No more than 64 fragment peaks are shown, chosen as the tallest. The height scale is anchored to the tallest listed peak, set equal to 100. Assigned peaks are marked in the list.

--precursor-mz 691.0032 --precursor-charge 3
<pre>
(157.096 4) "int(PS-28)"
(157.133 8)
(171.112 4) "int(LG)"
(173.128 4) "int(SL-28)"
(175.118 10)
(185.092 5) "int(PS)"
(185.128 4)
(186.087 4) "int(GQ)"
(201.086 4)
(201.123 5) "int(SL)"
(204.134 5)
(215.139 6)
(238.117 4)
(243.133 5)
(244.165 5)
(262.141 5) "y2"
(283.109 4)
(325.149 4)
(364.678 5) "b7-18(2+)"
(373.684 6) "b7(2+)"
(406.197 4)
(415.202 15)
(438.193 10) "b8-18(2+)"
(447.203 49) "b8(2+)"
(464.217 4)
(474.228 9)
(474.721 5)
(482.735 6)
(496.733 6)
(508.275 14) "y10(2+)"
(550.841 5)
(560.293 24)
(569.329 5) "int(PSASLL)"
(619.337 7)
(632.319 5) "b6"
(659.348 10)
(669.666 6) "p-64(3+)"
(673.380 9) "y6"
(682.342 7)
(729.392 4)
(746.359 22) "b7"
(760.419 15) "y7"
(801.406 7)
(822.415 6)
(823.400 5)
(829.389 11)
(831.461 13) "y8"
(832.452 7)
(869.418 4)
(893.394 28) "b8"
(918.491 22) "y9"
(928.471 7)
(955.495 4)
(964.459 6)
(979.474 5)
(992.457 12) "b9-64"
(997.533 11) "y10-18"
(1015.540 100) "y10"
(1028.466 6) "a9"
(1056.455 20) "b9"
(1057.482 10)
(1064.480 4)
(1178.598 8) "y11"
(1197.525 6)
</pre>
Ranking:
1. RLGM(ox)GTNM(ox)YPSASLLGQDK, probability 99%
PTMs: oxidation on M4 and oxidation on M8
Precursor mass error: +0.2 ppm
Order not fixed by the main ion series: R1-T6, L14-Q17, D18-K19

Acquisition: The sample analysed here came from Nicotiana benthamiana. Protease for the digest: trypsin. The mass spectrometer used was Q Exactive, with HCD as the fragmentation method.